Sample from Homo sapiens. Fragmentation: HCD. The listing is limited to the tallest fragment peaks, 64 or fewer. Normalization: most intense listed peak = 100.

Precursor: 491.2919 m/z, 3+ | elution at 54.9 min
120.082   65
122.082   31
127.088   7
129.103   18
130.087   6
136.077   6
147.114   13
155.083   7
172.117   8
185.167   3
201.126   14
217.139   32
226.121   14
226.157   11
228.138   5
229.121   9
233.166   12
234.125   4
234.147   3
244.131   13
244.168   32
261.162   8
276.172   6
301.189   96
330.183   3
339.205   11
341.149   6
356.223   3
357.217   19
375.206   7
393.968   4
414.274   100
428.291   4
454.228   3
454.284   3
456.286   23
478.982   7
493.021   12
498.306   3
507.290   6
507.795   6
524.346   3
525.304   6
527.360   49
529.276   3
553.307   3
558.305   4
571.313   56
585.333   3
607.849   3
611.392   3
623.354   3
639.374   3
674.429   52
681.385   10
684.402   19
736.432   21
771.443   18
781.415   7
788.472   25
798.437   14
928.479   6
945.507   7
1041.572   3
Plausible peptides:
- DKIVDLNFLIGPK (prob. 0.99)
PTMs: none
Theoretical neutral mass: 1470.8446 Da
From protein: General transcription and DNA repair factor IIH helicase/translocase subunit XPB (ERCC3, P19447)
Residues: 475-487
Residues whose order the peaks leave open: D1-K2
Assigned peaks: 147.114 (y1) | 244.168 (y2) | 301.189 (y3) | 414.274 (y4) | 527.360 (y5) | 674.429 (y6) | 788.472 (y7) | 244.131 (b2) | 357.217 (b3) | 456.286 (b4) | 571.313 (b5) | 684.402 (b6) | 798.437 (b7) | 945.507 (b8) | 129.103 (y1-H2O) | 130.087 (y1-NH3) | 226.157 (y2-H2O) | 771.443 (y7-NH3) | 226.121 (b2-H2O) | 339.205 (b3-H2O) | 553.307 (b5-H2O) | 781.415 (b7-NH3) | 928.479 (b8-NH3) | 1041.572 (b9-NH3) | 428.291 (a4) | 736.432 (p 2+) | 127.088 (internal GP-CO) | 155.083 (internal GP) | 201.126 (internal DL-CO) | 228.138 (internal LN) | 229.121 (internal DL) | 233.166 (internal FL-CO) | 261.162 (internal FL) | 375.206 (internal LNF) | 120.082 (imm F)